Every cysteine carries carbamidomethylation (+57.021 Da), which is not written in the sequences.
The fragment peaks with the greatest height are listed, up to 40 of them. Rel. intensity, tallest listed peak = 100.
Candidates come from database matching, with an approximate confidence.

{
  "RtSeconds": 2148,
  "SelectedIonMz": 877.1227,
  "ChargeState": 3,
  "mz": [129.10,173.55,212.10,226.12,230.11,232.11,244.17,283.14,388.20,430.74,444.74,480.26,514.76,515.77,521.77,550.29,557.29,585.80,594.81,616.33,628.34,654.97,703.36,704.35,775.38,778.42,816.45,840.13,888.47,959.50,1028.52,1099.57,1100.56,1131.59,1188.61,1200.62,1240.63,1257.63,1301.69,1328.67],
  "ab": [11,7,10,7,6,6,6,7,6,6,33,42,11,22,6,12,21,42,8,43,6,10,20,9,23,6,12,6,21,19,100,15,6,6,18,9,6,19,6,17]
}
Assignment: AAGAHGPAAALAATGIAGTAPDLSPSAE(me)AK, moderate
Peaks accounted for: 1028.52 y10, 616.33 y6, 585.80 b15-H2O++, 480.26 b12++, 444.74 b11++, 775.38 b10, 515.77 b13++, 888.47 b11, 557.29 b14-H2O++, 703.36 y7, 959.50 b12, 1257.63 y13, 1188.61 b15, 1328.67 y14, 1099.57 y11, 550.29 y11++, 816.45 y8, 129.10 y1-H2O, 514.76 y10++, 212.10 ATG-H2O internal, 1200.62 y12, 594.81 b15++, 226.12 GPA internal, 1131.59 b14, 388.20 b10++, 1301.69 b16, 230.11 ATG internal

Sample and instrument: Protein cleavage by trypsin. The instrument in this experiment was Orbitrap Fusion.